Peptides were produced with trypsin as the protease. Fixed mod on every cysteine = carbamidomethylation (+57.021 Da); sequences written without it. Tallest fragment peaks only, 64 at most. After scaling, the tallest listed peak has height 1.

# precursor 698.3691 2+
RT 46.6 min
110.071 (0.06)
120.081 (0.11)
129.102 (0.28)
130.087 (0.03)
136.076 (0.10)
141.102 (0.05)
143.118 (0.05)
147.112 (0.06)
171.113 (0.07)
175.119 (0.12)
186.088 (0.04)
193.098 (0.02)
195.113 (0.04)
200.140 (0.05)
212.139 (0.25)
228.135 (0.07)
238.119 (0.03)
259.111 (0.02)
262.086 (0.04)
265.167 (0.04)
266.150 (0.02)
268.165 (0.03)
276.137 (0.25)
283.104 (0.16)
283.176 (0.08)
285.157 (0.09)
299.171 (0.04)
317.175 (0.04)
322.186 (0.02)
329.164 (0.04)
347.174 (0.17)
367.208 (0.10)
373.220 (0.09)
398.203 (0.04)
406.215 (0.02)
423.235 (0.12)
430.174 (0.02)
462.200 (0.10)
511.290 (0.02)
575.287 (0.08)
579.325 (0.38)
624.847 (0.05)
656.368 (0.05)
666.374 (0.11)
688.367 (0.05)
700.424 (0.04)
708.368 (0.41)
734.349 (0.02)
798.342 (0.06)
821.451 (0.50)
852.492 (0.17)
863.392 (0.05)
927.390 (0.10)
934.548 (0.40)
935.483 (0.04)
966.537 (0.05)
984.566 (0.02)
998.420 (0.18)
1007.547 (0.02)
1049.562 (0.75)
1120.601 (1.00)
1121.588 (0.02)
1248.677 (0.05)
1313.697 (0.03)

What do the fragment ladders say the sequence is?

Since the precursor at m/z 698.3691 has charge 2+, its neutral mass is 1394.724 Da.

Starting from water plus a proton (19.018), the y series reads from the C-terminus:
y1 175.119: +156.101 = R
y2 322.186: +147.067 = F
y3 423.235: +101.049 = T
y(n) 579.325: +156.090 = a gap that fits R, or G + V (order open)
y(n) 708.368: +129.043 = E
y(n) 821.451: +113.083 = L/I
y(n) 934.548: +113.097 = L/I
y(n) 1049.562: +115.014 = D
y(n) 1120.601: +71.039 = A
y(n) 1248.677: +128.076 = K
Step from the last y ion to MH+: 147.05 = M(+15.99)

b series (read from the N-terminus; start 1.007, a proton):
b2 276.137: +275.130 = a gap that fits F + Q, or K + M(+15.99) (order open)
b3 347.174: +71.037 = A
b4 462.200: +115.026 = D
b5 575.287: +113.087 = L/I
b6 688.367: +113.080 = L/I

Partial sequence: M[+15.9949]KADLLE(156.090 Da)TFR. Read L as L or I.

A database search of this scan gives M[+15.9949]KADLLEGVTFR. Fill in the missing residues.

GV weighs 156.090, for the gap of 156.090.
The whole peptide comes to 1394.723 Da, against 1394.724 measured.

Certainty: almost certain
Explained peaks:
- 120.08: imm. F
- 175.12: y1
- 200.14: internal KA
- 212.14: b2-CH4SO
- 259.11: b2-NH3
- 276.14: b2
- 283.18: b3-CH4SO
- 322.19: y2
- 329.16: b3-H2O
- 347.17: b3
- 398.20: b4-CH4SO
- 406.22: y3-NH3
- 423.24: y3
- 462.20: b4
- 511.29: b5-CH4SO
- 575.29: b5
- 579.33: y5
- 624.85: y11²⁺
- 688.37: b6
- 708.37: y6
- 821.45: y7
- 934.55: y8
- 1049.56: y9
- 1120.60: y10
- 1248.68: y11